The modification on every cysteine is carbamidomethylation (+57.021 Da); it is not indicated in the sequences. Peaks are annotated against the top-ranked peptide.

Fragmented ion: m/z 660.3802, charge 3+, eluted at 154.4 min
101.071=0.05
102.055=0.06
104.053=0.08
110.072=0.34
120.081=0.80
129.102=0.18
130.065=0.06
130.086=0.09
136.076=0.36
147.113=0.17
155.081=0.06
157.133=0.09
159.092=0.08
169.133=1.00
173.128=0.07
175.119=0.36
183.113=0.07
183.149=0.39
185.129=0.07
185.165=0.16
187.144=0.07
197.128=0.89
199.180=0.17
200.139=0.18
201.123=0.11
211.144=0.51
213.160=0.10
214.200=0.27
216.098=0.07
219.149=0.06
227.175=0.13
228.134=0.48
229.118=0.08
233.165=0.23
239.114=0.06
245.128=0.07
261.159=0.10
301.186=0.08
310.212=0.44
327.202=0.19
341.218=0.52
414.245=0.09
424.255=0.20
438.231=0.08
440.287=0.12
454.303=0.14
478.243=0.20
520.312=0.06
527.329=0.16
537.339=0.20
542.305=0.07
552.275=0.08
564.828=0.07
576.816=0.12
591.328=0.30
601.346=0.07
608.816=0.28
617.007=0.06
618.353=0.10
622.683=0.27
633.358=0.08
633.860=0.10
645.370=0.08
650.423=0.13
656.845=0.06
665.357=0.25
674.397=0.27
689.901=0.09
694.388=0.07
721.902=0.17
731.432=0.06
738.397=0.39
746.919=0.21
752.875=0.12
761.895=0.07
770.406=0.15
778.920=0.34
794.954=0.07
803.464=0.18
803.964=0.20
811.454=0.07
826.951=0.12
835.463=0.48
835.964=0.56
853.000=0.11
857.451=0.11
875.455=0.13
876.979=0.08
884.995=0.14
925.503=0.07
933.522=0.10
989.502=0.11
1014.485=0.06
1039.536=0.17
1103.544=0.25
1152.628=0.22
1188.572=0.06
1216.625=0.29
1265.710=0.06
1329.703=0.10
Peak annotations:
y1	175.119
y4	478.243
y5	591.328
y6	738.397
y7	875.455
y7 2+	438.231
y8	989.502
y9	1103.544
y9 2+	552.275
y10	1216.625
y10 2+	608.816
y11	1329.703
y11 2+	665.357
y12 2+	721.902
y13 2+	778.920
y14 2+	835.463
y15 2+	884.995
y16 2+	933.522
y16 3+	622.683
b2	211.144
b3	310.212
b5	537.339
b6	650.423
y4-CH4SO	414.245
y5-CH4SO	527.329
y6-CH4SO	674.397
y7-CH4SO	811.454
y8-CH4SO	925.503
y9-CH4SO	1039.536
y10-CH4SO	1152.628
y10-CH4SO 2+	576.816
y11-CH4SO	1265.710
y11-CH4SO 2+	633.358
y11-NH3 2+	656.845
y12-CH4SO 2+	689.901
y13-CH4SO 2+	746.919
y13-NH3 2+	770.406
y14-CH4SO 2+	803.464
y14-NH3 2+	826.951
y15-CH4SO 2+	853.000
b5-NH3	520.312
a2	183.149
int. VIN	327.202
int. INL	341.218
int. PVIN	424.255
int. VINL	440.287
int. INLI	454.303
M immonium	104.053
H immonium	110.072
F immonium	120.081
y11-CH4SO 2+ M+1	633.860
y14-CH4SO 2+ M+1	803.964
y14 2+ M+1	835.964
Possible peptides:
* IPVINLILNNHFLGM[+15.9949]VR (confidence 99%)
Molecular formula: C91H151N25O22S
Monoisotopic mass: 1978.1186 Da
Mass error: +0.1 ppm
Explained intensity: 63%
Cleavages seen: 14 of 16
Order not shown by the fragments: G14-V16

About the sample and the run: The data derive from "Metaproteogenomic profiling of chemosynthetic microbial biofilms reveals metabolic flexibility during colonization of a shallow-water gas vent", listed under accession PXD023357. Conditions of this sample: organism: microbial mat metagenome (Epsilon- and Gammaproteobacteria); material: filamentous microbial biofilm; setting: shallow-water marine gas vent, about 3 m depth; extract: total protein, Laemmli buffer and urea, in-gel trypsin digest; method: label-free nanoLC-MS/MS, C18, Q Exactive HF, data-dependent acquisition. The enzyme used for digestion was trypsin.